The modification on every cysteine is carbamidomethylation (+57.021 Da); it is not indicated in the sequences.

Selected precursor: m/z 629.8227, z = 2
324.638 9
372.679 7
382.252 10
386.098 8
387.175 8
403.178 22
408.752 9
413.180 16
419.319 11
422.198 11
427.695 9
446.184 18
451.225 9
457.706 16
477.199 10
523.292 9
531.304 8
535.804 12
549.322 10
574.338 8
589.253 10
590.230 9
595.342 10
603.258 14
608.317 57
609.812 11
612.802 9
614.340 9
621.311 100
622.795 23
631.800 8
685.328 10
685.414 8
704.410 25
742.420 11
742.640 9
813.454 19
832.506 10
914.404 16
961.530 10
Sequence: not identified
Precursor neutral mass: 1257.631 Da

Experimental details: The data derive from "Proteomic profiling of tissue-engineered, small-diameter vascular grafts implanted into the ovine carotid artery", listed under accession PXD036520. Sample: Ovis aries. The proteins were cleaved with trypsin. Instrument = timsTOF Pro.